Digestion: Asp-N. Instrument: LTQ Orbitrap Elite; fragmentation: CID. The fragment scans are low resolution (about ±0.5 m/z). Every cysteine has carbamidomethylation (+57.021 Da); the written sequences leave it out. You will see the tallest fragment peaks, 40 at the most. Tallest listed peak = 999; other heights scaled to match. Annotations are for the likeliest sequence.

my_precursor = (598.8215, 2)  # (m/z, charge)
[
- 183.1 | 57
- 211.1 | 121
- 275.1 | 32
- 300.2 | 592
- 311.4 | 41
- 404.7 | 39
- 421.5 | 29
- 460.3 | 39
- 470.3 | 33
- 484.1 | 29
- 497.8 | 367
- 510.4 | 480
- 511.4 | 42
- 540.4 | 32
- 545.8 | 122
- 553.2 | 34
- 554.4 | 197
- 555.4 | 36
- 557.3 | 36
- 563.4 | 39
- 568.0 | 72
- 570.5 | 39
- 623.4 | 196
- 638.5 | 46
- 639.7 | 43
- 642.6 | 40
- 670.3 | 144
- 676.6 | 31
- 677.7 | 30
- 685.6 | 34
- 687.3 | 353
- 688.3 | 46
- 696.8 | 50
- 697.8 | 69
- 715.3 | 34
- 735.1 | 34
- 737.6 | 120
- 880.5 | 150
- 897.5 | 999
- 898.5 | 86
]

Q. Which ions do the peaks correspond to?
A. [(510.4, "y5"), (623.4, "y6"), (737.6, "y7"), (897.5, "y8"), (460.3, "b4"), (687.3, "b6"), (557.3, "b5-NH3"), (670.3, "b6-NH3"), (300.2, "y3 or b3"), (880.5, "b8-NH3 or y8-NH3"), (511.4, "y5 13C"), (688.3, "b6 13C"), (898.5, "y8 13C")]

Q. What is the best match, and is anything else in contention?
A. DAICNLPLPLA (prob. 0.99)